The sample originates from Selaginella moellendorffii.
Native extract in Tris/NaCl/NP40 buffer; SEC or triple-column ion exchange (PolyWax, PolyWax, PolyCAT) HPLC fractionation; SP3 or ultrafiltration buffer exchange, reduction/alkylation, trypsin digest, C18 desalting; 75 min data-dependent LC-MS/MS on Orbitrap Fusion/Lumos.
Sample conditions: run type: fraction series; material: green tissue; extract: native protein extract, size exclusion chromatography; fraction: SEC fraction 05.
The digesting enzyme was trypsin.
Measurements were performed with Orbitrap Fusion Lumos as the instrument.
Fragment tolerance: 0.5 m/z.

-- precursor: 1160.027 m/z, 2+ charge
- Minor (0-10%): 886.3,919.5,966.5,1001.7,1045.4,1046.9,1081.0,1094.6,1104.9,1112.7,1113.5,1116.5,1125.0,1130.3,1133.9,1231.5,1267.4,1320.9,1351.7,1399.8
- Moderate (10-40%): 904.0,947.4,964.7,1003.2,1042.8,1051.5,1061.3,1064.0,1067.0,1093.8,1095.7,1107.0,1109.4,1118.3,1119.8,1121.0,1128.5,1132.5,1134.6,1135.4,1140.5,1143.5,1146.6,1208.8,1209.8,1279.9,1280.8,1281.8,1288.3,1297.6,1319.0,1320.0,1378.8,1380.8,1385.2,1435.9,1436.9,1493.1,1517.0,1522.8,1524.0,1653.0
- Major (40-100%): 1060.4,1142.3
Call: SLPEQLESGVADEGGNW[Dioxidation]SAGQR
Match probability: 35%
Close rivals: anything else 65%
Measured neutral mass: 2318.039 Da
Fragment matches: 947.4 is y_18(2+), 964.7 is y_9, 1060.4 is y_20(2+), 1093.8 is b_11-H2O or y_10, 1208.8 is y_11, 1209.8 is y_11 isotope, 1279.9 is y_12, 1280.8 is y_12 isotope, 1378.8 is y_13, 1435.9 is y_14, 1436.9 is y_14 isotope, 1522.8 is y_15, 1524.0 is y_15 isotope